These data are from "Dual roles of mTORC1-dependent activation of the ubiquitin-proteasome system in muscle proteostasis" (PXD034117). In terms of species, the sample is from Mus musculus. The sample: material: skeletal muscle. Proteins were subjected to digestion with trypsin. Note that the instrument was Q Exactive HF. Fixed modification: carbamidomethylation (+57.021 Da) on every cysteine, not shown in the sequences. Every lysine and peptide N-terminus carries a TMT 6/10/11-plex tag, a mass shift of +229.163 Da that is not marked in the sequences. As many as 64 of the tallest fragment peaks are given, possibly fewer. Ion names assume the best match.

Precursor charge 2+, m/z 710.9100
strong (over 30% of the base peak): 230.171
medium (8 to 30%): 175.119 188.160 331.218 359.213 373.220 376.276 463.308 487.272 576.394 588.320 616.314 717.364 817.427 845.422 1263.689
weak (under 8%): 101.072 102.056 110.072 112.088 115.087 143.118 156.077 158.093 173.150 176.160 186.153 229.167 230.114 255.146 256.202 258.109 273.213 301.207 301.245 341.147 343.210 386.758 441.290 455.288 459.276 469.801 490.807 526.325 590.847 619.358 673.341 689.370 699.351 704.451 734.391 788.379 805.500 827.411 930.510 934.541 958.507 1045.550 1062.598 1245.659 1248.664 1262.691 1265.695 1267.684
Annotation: 376.276 -> y(1) | 463.308 -> y(2) | 576.394 -> y(3) | 704.451 -> y(4) | 805.500 -> y(5) | 934.541 -> y(6) | 1062.598 -> y(7) | 359.213 -> b(1) | 487.272 -> b(2) | 616.314 -> b(3) | 717.364 -> b(4) | 845.422 -> b(5) | 958.507 -> b(6) | 699.351 -> b(4)-H2O | 827.411 -> b(5)-H2O | 331.218 -> a(1) | 459.276 -> a(2) | 588.320 -> a(3) | 689.370 -> a(4) | 817.427 -> a(5) | 930.510 -> a(6) | 230.114 -> internal-TQ | 258.109 -> internal-QE | 101.072 -> imm. Q | 102.056 -> imm. E | 230.171 -> whole tag
Candidate: EQETQISK
Probability: 0.99
Mods: only the fixed ones | Molecular formula: C55[13C]8H107N13[15N]2O21 | Calculated monoisotopic mass: 1419.7975 Da | Bond coverage: 7 of 7 | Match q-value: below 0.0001 | Measured neutral mass: 1419.805 Da | Stretches of unproven order: none